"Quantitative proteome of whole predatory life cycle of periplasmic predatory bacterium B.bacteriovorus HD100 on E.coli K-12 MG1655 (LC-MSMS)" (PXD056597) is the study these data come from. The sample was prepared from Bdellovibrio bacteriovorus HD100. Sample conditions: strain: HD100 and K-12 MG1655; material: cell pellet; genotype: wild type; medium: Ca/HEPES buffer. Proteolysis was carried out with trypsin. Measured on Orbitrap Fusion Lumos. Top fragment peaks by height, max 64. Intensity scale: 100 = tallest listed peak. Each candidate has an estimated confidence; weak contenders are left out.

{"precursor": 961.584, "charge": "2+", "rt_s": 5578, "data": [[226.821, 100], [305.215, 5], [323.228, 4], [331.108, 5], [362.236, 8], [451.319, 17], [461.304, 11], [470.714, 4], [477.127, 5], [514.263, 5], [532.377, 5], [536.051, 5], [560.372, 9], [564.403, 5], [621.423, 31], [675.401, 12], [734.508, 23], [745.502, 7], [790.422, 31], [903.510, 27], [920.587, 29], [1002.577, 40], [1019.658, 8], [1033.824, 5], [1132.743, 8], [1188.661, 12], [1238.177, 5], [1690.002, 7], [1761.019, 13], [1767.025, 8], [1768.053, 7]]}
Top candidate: (tmtpro)-GVVDDLVWLGLK(tmtpro) (99%)
Formula: C78[13C]14H150N16[15N]4O23
Cleavages seen: 11 of 11
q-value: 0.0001
Source protein: Glutamate--tRNA ligase (gltX, Q6MKR6)
Protein's organism: Bdellovibrio bacteriovorus
Measured neutral mass: 1921.153 Da
Order taken from the database: none
What each peak is:
b7 1002.577
b5 790.422
y3 621.423
y5 920.587
b6 903.510
y4 734.508
y1 451.319
b4 675.401
b8 1188.661
b2 461.304
b3 560.372
y6 1019.658
b1 362.236
y7 1132.743
internal-DLVW 514.263
whole tag 305.215
a3 532.377
y2 564.403